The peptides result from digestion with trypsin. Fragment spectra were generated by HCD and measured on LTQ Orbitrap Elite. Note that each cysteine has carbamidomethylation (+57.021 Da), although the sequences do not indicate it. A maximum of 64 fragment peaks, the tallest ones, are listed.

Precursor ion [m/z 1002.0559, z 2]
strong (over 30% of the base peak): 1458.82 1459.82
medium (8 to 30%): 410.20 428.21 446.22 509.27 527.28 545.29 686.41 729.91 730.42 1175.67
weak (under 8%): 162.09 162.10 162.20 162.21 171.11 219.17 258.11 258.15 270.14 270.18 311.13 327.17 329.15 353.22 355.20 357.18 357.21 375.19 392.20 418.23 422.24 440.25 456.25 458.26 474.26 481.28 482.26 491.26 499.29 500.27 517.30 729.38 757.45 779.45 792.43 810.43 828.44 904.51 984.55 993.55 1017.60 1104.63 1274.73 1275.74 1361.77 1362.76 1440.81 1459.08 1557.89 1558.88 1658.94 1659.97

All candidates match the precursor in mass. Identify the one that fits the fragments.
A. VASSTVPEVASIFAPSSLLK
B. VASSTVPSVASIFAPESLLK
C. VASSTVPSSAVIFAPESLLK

Candidate B.

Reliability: secure
Annotated peaks: b2 171.11, b3 258.15, b4-18 327.17, internal PSVA 355.20, internal SSTV 375.19, a5 418.23, b5-18 428.21, b5 446.22, a6 517.30, b6-18 527.28, b6 545.29, y6 686.41, b8 729.38, y14^2+ 729.91, y14^2+ 13C 730.42, y7 757.45, y15^2+ 779.45, b9-18 810.43, b9 828.44, y8 904.51, prec-17^2+ 993.55, y9 1017.60, y10 1104.63, y11 1175.67, y12 1274.73, y12 13C 1275.74, y13 1361.77, y14-18 1440.81, y14 1458.82, y14 13C 1459.82, y15 1557.89, y15 13C 1558.88, y16 1658.94